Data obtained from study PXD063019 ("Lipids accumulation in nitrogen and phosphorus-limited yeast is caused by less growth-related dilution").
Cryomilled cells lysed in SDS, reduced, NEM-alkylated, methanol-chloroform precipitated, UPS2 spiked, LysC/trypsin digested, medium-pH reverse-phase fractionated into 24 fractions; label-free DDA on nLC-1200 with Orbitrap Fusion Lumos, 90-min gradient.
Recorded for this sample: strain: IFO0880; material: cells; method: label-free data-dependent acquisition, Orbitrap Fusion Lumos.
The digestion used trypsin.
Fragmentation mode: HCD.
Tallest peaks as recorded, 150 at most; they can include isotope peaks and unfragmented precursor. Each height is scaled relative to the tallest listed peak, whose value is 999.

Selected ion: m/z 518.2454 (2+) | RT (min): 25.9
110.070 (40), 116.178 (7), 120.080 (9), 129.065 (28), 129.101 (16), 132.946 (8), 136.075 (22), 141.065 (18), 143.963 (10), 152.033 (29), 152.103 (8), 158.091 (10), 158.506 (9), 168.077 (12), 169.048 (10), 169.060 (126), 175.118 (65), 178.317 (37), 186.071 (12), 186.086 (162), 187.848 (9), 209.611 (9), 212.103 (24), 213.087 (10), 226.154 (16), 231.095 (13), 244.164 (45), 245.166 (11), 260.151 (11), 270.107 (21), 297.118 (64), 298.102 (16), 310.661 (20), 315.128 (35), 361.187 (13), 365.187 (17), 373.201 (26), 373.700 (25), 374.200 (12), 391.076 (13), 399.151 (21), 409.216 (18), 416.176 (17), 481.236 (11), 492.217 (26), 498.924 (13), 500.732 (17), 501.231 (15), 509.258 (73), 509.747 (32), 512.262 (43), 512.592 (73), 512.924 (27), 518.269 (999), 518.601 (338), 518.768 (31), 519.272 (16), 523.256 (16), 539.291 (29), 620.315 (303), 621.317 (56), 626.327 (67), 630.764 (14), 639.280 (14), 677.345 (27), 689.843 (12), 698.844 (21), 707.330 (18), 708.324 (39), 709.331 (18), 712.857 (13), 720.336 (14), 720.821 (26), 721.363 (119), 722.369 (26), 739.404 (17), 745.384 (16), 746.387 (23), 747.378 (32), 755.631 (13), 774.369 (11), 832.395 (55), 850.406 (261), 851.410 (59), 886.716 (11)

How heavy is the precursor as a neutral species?
1034.476 Da, found by subtracting 1.00728 from the m/z and multiplying the difference by 2.

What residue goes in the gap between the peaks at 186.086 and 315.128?
Subtraction gives 129.042, which matches the residue mass of glutamate (E) (129.043).

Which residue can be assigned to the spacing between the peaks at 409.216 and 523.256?
The difference is 114.040, which corresponds to asparagine (N), residue mass 114.043.

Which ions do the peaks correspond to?
175.118 -> y1, 409.216 -> y3, 523.256 -> y4, 620.315 -> y5, 310.661 -> y5(2+), 721.363 -> y6, 361.187 -> y6(2+), 850.406 -> y7, 186.086 -> b2, 315.128 -> b3, 416.176 -> b4, 832.395 -> y7-18, 168.077 -> b2-18, 169.060 -> b2-17, 297.118 -> b3-18, 298.102 -> b3-17, 399.151 -> b4-17, 158.091 -> a2, 212.103 -> int PN, 213.087 -> int ET-18, 231.095 -> int ET, 120.080 -> immonium F, 621.317 -> y5+i, 722.369 -> y6+i, 851.410 -> y7+i

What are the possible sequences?
GQETPNFSR
Est. probability: 0.99

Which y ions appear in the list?
y1, y3, y4, y5, y6 and y7.